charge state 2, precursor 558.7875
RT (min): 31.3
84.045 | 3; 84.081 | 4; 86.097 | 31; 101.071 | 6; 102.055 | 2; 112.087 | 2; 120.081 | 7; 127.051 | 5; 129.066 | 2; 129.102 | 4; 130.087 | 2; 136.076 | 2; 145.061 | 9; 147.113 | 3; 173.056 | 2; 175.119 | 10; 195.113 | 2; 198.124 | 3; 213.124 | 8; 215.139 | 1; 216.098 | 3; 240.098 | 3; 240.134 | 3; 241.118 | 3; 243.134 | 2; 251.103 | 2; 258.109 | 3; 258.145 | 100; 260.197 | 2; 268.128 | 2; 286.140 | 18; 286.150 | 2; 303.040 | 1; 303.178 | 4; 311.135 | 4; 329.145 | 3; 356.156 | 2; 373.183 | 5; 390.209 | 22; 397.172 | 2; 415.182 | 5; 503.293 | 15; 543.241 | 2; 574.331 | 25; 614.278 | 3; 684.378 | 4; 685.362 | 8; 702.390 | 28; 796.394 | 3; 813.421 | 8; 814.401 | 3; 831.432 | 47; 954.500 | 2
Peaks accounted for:
  84.045 imm. E-H2O
  86.097 imm. L/I
  101.071 imm. Q
  102.055 imm. E
  112.087 imm. R-NH3
  145.061 a1+
  173.056 b1+
  175.119 y1+
  215.139 LE-CO internal
  216.098 SQ internal
  240.098 EQ-H2O internal
  243.134 LE internal
  258.109 EQ internal
  258.145 a2+
  268.128 b2-H2O+
  286.140 b2+
  286.150 y2-NH3+
  303.178 y2+
  311.135 EQA-H2O internal
  329.145 EQA internal
  373.183 y3-NH3+
  390.209 y3+
  397.172 b3-H2O+
  415.182 b3+
  503.293 y4+
  543.241 b4+
  574.331 y5+
  614.278 b5+
  684.378 y6-H2O+
  685.362 y6-NH3+
  702.390 y6+
  813.421 y7-H2O+
  814.401 b7+
  831.432 y7+
Peptide: [Carbamidomethyl]-DLEQAISQR (likely) / D[Carbamidomethyl]LEQAISQR (long shot)
Observed mass: 1115.560 Da

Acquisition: Sample organism: Homo sapiens. Recorded for this sample: strain: U2OS expressing HA-RelA; material: HA-RelA immunoprecipitate from cell lysate; genotype: stable HA-RelA expression; extract: TiO2 phosphopeptide enrichment; medium: DMEM with 10% fetal bovine serum. The digestion used trypsin. The instrument was Q Exactive HF, and the fragmentation method was CID.